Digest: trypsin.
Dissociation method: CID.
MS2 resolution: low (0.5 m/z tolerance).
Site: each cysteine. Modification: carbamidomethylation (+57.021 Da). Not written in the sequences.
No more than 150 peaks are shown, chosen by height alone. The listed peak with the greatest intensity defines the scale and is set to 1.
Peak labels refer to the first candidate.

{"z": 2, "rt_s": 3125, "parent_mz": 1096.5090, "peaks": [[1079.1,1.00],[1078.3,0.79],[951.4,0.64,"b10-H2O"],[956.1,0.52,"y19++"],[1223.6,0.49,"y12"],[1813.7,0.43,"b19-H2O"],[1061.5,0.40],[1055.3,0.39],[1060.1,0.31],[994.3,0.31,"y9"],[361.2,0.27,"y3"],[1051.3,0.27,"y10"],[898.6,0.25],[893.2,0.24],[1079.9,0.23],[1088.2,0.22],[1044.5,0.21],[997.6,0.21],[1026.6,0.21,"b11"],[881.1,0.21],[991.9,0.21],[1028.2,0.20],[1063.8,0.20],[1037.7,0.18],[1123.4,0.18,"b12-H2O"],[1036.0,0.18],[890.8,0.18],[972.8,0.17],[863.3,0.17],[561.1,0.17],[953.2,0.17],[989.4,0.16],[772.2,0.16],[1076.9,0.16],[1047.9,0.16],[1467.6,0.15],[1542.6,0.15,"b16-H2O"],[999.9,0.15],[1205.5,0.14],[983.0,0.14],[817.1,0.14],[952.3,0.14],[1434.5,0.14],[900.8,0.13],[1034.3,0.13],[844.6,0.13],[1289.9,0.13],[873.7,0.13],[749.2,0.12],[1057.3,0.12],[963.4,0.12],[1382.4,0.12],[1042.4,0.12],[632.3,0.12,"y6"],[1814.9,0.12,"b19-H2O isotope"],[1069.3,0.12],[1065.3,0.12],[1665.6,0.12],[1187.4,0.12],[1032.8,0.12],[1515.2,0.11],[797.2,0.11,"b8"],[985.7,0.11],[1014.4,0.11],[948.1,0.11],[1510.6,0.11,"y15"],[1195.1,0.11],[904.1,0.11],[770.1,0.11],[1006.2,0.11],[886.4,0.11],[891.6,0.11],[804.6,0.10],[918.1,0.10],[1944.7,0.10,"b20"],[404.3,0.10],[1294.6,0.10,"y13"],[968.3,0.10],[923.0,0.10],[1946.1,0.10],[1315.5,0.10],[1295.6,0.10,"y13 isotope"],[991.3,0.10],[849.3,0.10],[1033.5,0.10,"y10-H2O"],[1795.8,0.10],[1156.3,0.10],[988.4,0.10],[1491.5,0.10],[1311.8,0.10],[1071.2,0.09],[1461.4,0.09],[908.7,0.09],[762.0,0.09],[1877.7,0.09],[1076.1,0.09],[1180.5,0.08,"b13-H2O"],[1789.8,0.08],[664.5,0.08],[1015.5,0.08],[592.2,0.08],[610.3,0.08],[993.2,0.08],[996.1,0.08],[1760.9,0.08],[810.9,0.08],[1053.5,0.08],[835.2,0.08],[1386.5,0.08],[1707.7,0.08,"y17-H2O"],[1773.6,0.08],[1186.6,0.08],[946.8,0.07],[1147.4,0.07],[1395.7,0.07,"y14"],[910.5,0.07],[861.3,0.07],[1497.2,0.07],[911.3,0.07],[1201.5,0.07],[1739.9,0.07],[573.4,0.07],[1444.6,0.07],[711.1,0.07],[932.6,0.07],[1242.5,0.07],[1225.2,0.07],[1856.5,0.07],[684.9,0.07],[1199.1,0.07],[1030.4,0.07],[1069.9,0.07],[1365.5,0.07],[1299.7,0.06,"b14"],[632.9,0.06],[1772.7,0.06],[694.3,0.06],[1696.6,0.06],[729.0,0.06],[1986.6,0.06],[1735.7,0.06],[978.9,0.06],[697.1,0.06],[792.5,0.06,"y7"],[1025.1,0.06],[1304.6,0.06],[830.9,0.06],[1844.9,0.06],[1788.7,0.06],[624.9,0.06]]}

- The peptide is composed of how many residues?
  22 amino acid residues.

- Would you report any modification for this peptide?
  Yes, it is modified: cyclisation to pyroglutamate on the N-terminus.

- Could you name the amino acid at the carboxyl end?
  Residue: lysine (K).

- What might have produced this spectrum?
  * [Gln->pyro-Glu]-QVANATNDTAGDGTTCATVLTK	almost certain, 99%

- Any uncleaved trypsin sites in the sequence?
  Zero missed sites.

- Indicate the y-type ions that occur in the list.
  y3, y6, y7, y9, y10, y12, y13, y14, y15 and y19.